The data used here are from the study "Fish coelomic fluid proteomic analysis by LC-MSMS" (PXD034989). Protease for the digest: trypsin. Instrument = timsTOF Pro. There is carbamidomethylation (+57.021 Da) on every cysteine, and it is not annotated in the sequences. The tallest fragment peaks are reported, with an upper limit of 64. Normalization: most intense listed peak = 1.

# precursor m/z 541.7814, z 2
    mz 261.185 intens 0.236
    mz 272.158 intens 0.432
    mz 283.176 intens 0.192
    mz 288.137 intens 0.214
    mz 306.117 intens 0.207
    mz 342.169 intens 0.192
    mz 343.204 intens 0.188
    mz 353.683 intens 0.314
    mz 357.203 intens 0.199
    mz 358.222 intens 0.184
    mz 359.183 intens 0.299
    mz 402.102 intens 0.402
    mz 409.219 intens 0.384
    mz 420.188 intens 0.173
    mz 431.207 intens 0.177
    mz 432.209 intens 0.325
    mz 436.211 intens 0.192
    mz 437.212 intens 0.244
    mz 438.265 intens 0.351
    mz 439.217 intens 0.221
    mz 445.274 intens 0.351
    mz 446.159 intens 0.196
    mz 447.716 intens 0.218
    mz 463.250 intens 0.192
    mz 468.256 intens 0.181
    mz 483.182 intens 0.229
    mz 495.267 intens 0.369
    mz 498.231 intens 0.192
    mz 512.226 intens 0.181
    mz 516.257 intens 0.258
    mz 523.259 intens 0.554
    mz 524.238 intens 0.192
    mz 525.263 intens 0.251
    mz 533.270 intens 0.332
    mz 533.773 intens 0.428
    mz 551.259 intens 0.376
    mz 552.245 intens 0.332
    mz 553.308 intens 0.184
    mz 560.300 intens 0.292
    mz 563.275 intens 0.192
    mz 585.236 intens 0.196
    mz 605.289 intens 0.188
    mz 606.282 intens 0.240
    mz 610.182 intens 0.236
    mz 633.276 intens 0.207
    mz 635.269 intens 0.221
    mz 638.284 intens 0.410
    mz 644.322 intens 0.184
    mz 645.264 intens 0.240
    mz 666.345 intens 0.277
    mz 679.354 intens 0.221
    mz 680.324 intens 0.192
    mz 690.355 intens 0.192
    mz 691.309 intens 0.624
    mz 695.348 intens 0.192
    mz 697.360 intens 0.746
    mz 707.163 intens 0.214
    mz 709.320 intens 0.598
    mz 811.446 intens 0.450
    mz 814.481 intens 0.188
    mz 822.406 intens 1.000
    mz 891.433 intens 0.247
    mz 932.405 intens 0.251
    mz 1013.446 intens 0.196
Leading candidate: GTNLHDALNK
Certainty: near certain
Mods: none
Calculated monoisotopic mass: 1081.5516 Da
Precursor error: -3.1 ppm
Bond coverage: 5 of 9
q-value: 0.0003
Observed mass: 1081.548 Da
Order taken from the database: G1-L4, N9-K10
Labelled peaks: internal LHDA (437.21); y4 (445.27); a5 (495.27); b5 (523.26); parent-NH3(2+) (533.27); parent-NH3(2+) iso1 (533.77); y5 (560.30); b6 (638.28); y6-H2O (679.35); b7-H2O (691.31); y6 (697.36); b7 (709.32); b8 (822.41)